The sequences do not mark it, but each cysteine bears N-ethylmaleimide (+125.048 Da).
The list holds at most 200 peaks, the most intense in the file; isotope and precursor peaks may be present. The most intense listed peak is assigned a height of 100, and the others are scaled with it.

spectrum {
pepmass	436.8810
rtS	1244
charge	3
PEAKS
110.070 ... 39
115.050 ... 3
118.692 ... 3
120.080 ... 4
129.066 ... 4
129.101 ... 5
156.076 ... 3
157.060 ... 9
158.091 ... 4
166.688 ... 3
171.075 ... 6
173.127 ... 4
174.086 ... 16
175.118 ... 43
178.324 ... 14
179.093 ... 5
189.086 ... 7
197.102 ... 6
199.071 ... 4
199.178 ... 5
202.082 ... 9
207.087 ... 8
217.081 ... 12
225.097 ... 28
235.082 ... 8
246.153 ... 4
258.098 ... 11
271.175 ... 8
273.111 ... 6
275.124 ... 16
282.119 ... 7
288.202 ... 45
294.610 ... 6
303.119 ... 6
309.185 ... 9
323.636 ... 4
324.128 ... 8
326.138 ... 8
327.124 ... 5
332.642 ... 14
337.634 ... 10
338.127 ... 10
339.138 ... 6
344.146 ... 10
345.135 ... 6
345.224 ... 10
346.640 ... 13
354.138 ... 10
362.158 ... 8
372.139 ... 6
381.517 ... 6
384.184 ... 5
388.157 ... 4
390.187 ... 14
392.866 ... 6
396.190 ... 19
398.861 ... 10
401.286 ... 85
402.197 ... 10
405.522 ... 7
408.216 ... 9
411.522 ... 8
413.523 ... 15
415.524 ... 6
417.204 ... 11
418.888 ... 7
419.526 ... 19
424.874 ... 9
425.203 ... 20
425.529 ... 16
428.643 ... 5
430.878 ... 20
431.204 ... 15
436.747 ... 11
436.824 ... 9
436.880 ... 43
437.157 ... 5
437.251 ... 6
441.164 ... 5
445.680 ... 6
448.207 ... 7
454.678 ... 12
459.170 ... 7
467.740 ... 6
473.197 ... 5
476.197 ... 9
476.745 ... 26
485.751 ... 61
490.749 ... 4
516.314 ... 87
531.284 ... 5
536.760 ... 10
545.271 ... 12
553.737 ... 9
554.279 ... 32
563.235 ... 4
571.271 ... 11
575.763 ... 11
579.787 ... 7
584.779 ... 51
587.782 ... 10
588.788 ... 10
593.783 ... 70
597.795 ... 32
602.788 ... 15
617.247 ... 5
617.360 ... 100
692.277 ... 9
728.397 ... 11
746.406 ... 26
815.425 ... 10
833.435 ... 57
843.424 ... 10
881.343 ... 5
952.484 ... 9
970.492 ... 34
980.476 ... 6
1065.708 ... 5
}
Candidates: {"NSHHSETDLIR": "99%"}
Monoisotopic mass: 1307.6218 Da
Error: -0.5 ppm
Explained intensity: 62%
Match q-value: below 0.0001
Specificity: one end was not made by the enzyme
Residues the ladder does not order: none
Fragment assignments:
175.118	y1
288.202	y2
401.286	y3
516.314	y4
617.360	y5
309.185	y5^2
746.406	y6
833.435	y7
970.492	y8
485.751	y8^2
554.279	y9^2
597.795	y10^2
202.082	b2
339.138	b3
476.197	b4
563.235	b5
282.119	b5^2
692.277	b6
346.640	b6^2
454.678	b8^2
158.091	y1-17
271.175	y2-17
728.397	y6-18
815.425	y7-18
408.216	y7-18^2
952.484	y8-18
476.745	y8-18^2
545.271	y9-18^2
588.788	y10-18^2
459.170	b4-17
273.111	b5-18^2
337.634	b6-18^2
338.127	b6-17^2
388.157	b7-18^2
174.086	a2
448.207	a4
430.878	precursor-18^3
431.204	precursor-17^3
436.880	precursor^3
189.086	internal-SE-28
197.102	internal-SH-28
199.071	internal-SE-18
207.087	internal-SH-18
217.081	internal-SE
225.097	internal-SH
275.124	internal-HH
344.146	internal-SHH-18
354.138	internal-HSE
362.158	internal-SHH
110.070	immonium H

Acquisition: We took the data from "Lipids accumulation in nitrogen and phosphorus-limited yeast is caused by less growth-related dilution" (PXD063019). The study's record names Yarrowia lipolytica and Rhodotorula toruloides. Sample conditions: strain: IFO0880; material: cells; method: label-free data-dependent acquisition, Orbitrap Fusion Lumos. Digestion of the proteins employed trypsin. Ion dissociation was performed by HCD.